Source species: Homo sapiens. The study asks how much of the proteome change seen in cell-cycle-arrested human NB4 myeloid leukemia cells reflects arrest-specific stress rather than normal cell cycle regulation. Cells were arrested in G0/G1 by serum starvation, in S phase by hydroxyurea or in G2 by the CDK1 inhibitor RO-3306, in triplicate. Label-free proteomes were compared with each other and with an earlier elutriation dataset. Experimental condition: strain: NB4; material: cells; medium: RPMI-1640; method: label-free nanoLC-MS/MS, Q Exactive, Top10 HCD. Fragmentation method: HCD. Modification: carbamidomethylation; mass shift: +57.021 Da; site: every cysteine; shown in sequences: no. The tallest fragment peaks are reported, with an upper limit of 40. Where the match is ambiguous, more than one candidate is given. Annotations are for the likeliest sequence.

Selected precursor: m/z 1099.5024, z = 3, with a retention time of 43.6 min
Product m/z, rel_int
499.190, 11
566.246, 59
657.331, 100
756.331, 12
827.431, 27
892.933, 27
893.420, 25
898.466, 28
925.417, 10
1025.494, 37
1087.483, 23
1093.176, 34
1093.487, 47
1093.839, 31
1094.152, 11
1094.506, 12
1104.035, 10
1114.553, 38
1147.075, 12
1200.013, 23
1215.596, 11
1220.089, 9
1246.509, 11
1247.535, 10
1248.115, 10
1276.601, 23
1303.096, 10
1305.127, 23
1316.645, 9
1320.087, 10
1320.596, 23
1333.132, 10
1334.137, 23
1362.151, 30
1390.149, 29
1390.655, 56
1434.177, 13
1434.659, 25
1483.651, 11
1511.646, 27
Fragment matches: [(657.331, "y6"), (827.431, "y8 +GL"), (898.466, "y9 +A"), (1114.553, "y11 +SE"), (1215.596, "y12 +T"), (1316.645, "y13 +T"), (892.933, "y17++"), (1025.494, "y20++ +PPA"), (1147.075, "y22++ +SR"), (1333.132, "y28++"), (1390.149, "y30++ +GG"), (1246.509, "b18"), (1511.646, "b21 +PPA"), (756.331, "b21++"), (1320.087, "b32++"), (499.190, "b8-H2O"), (1093.176, "precursor-H2O+++"), (1093.487, "precursor-NH3+++"), (1320.596, "b32++ 13C"), (1390.655, "y30++ 13C")]
Peptide call: GGSGGGGSGGGGGGGSSRPPAPQENTTSEAGLPQGEAR at M+1
Certainty: tentative
Other candidates: GGSGGGGSGGGGGGGSSRPPAPQEN[+0.9840]TTSEAGLPQGEAR, speculative; GGSGGGGSGGGGGGGSSRPPAPQ[+0.9840]ENTTSEAGLPQGEAR, speculative
Taxon: Homo sapiens